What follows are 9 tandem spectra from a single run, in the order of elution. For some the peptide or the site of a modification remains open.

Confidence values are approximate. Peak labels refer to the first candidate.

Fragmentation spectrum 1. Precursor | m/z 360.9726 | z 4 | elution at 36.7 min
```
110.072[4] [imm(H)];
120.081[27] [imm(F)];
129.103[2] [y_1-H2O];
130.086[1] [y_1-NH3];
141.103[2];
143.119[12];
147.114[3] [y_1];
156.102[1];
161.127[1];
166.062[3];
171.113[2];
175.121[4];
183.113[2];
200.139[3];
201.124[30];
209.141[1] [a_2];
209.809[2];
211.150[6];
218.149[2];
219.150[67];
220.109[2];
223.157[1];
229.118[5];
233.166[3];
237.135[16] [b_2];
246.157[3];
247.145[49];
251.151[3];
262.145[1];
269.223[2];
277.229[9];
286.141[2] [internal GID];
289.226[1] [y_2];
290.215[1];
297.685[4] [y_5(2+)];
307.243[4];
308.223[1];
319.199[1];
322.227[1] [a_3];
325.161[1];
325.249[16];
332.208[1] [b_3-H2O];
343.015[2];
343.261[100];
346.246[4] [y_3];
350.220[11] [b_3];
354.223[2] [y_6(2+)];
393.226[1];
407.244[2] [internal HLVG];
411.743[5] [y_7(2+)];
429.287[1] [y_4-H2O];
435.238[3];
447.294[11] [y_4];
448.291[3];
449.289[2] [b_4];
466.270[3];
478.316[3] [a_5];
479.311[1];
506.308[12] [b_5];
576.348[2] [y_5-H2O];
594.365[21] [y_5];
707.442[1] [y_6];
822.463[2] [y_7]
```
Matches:
1. VHLVGIDIFTGK[Methyl]K	0.85
Order not fixed by the main ion series: V1-H2

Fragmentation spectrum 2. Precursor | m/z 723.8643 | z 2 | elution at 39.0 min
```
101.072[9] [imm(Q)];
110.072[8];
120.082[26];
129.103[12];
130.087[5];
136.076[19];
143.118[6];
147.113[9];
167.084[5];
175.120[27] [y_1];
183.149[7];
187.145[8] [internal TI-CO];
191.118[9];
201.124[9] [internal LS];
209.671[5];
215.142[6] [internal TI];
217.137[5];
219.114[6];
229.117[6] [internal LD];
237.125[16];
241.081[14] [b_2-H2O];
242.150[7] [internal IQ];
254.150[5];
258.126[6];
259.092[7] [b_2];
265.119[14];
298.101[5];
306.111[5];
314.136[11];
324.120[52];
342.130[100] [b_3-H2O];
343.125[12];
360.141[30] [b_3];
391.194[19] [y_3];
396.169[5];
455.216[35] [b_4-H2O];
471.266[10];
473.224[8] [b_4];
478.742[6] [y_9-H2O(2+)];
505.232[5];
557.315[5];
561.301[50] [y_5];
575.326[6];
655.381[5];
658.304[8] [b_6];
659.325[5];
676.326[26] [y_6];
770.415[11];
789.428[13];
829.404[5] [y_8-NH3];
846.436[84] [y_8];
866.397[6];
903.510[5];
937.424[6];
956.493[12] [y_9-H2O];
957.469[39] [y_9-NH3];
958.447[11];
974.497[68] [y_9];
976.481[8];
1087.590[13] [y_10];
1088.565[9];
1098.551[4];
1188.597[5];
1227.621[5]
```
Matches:
1. [Formyl]-ETTIQGLDGLSER	0.90
Protein's organism: Homo sapiens; Order not fixed by the main ion series: E1-T2, G9-L10, S11-E12

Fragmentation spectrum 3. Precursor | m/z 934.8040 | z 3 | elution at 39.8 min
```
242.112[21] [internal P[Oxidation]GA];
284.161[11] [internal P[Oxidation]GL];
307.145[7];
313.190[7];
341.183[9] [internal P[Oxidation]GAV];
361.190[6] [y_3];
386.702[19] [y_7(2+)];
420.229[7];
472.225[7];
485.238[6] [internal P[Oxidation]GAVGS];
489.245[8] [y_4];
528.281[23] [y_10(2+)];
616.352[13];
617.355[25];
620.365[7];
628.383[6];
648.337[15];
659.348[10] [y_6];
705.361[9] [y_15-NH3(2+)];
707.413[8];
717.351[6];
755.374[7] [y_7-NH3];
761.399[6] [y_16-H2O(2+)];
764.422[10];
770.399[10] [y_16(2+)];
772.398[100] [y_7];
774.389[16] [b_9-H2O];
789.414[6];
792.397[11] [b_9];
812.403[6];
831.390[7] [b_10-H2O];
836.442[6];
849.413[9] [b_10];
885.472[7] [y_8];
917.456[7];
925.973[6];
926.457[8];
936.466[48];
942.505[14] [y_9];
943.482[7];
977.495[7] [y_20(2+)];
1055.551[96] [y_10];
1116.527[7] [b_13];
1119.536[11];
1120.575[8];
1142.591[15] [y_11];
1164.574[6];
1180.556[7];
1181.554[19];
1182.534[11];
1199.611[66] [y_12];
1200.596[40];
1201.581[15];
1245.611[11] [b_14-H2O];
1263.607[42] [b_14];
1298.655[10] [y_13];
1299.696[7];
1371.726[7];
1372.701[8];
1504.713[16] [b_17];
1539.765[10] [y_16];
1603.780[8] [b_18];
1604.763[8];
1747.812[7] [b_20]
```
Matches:
1. GSP[Oxidation]GPP[Oxidation]GPIGPP[Oxidation]GFP[Oxidation]GAVGSP[Oxidation]GLP[Oxidation]GLQGER	0.25

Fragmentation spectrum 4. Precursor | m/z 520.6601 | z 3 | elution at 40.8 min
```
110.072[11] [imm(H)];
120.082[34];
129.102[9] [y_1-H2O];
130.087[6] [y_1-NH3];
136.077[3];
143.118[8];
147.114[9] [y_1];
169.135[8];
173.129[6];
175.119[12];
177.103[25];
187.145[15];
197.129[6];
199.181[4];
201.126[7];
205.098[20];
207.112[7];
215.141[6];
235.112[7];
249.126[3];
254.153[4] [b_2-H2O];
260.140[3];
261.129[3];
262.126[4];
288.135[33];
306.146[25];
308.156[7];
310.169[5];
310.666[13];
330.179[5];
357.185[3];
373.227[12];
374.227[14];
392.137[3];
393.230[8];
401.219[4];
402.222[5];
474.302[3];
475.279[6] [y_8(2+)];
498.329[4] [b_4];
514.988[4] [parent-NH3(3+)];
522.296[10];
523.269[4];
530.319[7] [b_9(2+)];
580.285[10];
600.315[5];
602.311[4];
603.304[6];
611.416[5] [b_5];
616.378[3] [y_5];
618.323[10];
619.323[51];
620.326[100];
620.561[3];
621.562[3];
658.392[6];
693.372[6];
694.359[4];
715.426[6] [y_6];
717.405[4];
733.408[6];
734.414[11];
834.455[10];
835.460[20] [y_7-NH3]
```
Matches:
1. EK[Methyl]LILPHVDIQLK	0.30
2. E[Methyl]KLILPHVDIQLK	0.10
The site of the modification is ambiguous.

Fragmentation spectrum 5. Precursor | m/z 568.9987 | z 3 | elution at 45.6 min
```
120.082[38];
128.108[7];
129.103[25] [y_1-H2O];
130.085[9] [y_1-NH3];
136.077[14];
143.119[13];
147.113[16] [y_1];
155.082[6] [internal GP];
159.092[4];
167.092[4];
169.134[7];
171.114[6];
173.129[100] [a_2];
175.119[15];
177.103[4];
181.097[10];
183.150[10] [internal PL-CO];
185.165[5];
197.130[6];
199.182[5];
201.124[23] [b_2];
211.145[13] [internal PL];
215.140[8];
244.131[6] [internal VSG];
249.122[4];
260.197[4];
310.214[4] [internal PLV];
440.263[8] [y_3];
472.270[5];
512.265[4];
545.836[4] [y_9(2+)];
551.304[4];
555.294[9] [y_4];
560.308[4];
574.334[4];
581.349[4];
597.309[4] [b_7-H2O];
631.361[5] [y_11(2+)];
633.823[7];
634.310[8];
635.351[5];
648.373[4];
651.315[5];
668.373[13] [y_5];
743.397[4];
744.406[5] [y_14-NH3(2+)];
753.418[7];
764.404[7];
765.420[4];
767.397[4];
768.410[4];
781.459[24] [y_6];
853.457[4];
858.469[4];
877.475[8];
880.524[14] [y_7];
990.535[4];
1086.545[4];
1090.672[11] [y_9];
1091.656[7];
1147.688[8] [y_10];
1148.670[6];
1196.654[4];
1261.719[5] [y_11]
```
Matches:
1. TVSGVNGPLVILDH[Carbamidomethyl]VK	0.75

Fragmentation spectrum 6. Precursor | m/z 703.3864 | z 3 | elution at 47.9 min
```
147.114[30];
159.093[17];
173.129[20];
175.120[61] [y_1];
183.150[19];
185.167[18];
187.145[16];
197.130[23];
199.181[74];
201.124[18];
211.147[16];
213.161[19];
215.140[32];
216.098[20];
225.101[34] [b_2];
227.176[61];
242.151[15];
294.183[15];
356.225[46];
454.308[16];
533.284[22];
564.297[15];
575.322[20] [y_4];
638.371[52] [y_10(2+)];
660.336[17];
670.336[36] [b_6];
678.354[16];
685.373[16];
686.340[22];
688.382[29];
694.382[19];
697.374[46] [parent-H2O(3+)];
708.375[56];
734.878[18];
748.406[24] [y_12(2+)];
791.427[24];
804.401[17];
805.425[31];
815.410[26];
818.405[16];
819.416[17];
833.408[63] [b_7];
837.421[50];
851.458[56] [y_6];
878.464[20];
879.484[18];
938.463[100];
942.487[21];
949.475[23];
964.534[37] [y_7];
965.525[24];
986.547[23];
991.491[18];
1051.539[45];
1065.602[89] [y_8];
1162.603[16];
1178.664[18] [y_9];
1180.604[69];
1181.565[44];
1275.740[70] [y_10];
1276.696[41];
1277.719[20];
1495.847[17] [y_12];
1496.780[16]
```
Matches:
1. HSQFIGYPITLYLEK[Methyl]ER	0.45
2. HSQFIGYPITLYLEKE[Methyl]R	0.15
3. HSQFIGYPITLYLE[Methyl]KER	0.15
4. HSQFLGYPITLYLEK[Methyl]ER	0.10

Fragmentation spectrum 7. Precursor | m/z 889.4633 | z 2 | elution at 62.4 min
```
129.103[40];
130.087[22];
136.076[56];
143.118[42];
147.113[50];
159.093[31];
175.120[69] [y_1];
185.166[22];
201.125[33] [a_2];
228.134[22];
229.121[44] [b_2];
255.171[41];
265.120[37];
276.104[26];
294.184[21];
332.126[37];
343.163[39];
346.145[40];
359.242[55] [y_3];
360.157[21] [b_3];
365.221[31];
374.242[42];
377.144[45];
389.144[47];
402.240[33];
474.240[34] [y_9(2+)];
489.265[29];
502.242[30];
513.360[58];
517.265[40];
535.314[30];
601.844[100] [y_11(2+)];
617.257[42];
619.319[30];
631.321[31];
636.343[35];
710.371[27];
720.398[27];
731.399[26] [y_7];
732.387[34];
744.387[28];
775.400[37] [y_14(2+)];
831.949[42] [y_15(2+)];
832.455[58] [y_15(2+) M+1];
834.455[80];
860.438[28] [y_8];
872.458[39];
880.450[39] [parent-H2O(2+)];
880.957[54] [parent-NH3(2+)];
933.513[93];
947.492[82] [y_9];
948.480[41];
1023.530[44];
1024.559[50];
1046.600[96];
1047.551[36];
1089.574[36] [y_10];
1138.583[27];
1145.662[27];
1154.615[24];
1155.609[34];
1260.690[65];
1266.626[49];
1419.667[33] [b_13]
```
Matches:
1. DLMTDLK[Methyl]SEISGDLAR	0.90
Protein's organism: Homo sapiens; Order not fixed by the main ion series: T4-D5, I10-D13, L14-A15

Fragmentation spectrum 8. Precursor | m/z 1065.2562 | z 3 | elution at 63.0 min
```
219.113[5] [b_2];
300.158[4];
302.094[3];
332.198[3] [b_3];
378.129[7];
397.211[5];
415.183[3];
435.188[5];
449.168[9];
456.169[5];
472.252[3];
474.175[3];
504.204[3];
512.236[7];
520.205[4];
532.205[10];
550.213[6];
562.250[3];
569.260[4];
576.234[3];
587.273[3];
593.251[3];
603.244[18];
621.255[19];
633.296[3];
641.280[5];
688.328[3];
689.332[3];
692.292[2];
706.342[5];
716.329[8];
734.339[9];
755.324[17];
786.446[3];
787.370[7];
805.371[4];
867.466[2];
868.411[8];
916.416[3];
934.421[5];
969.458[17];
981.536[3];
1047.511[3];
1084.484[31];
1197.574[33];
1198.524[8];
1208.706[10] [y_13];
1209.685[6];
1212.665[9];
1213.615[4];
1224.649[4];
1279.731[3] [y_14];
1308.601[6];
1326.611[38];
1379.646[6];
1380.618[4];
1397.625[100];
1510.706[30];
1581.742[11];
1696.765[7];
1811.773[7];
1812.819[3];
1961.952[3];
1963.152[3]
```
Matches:
1. AFLADPSAFVAAAPVAAATTAAPAAAAAPAK[Methyl]VEAK	0.25
2. AFLADPSAFVAAAPVAAATTAAPAAAAAPAKVE[Methyl]AK	0.10
The site of the modification is ambiguous.

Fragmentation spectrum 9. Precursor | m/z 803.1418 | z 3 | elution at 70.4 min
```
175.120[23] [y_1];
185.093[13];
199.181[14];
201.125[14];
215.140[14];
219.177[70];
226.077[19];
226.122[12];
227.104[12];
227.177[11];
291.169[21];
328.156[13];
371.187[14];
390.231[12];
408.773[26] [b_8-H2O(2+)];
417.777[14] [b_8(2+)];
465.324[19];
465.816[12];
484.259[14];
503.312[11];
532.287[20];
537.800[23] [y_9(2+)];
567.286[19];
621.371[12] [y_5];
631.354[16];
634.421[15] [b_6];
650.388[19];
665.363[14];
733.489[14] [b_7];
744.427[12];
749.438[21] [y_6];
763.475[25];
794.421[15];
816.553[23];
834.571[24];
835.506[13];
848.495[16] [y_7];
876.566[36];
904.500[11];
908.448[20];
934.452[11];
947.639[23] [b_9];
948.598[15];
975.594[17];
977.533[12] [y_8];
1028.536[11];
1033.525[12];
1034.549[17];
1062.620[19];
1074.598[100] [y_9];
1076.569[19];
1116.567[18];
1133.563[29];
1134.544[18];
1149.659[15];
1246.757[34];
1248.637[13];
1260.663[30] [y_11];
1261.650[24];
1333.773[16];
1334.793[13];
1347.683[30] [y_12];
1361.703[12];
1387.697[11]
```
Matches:
1. K[Methyl]LAPPLVTLLSGEPEVQYVALR	0.80

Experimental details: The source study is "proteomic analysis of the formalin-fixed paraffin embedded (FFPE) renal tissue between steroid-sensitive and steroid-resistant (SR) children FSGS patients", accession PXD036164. Derived from Homo sapiens. FFPE sections deparaffinized (xylene, ethanol series), lysed/reduced/alkylated at 99°C, trypsin digested, C18 desalted; EASY-nLC 1200 C18 75 min gradient on Q Exactive HF-X, DDA, HCD. The sample: material: kidney biopsy, formalin-fixed paraffin-embedded; clinical group: focal segmental glomerulosclerosis (children). Proteins were cut into peptides with trypsin. Note that fragmentation was by HCD.